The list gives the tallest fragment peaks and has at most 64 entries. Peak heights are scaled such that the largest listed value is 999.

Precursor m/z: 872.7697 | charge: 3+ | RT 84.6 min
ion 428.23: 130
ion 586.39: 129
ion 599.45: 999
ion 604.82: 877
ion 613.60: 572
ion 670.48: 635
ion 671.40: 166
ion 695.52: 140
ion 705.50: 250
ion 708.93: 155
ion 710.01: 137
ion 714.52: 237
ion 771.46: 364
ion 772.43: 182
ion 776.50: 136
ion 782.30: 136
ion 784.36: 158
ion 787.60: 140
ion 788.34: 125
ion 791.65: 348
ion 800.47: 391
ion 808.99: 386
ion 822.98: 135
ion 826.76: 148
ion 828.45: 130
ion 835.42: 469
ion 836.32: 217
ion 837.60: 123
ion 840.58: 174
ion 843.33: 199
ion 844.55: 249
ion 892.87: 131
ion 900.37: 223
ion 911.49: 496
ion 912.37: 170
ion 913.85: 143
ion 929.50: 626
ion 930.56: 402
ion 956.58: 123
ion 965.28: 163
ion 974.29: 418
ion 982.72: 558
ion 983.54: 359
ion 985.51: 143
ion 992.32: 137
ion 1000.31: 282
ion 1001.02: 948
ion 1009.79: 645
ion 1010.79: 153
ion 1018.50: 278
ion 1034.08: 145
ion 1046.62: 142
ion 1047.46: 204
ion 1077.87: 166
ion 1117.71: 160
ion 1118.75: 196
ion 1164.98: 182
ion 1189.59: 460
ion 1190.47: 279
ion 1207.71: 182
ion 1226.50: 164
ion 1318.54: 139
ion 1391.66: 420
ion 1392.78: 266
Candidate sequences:
* GFLQSDQELK(+43.01)SDPGAAGTTAPIVDR (40%)
Peak annotations:
- 428.23: b4-H2O
- 599.45: y5
- 613.60: y13 2+
- 670.48: y6
- 671.40: y6 iso1
- 695.52: y20 3+
- 705.50: y15-H2O 2+
- 714.52: y15 2+
- 771.46: y7
- 772.43: y7 iso1
- 776.50: b7
- 808.99: b15 2+
- 835.42: b16-H2O 2+
- 844.55: b16 2+
- 929.50: y9
- 930.56: y9 iso1
- 974.29: b19 2+
- 1009.79: b20 2+
- 1018.50: b9
- 1189.59: b10
- 1190.47: b10 iso1
- 1391.66: b12
- 1392.78: b12 iso1

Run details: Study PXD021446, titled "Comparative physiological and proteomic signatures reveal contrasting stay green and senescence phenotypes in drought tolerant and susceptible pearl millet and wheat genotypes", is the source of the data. Species in the dataset: Triticum aestivum and [Pennisetum] glaucum subsp. monodii. Comparative physiological and proteomic study of drought stress responses in drought-tolerant and susceptible genotypes of pearl millet (843-22B, ICTP8203) and wheat (White Fife, TRI 5630). Roots, leaves and seeds were collected from well-watered control and drought-stressed plants with four biological replicates per condition to define stay-green and senescence proteome signatures. Recorded for this sample: extract: total protein, SDS-PAGE pre-fractionated, in-gel tryptic digest. enzyme=trypsin. The spectra come from LTQ Orbitrap Elite, and fragmentation was by CID. The fragment scans are low resolution (about ±0.5 m/z).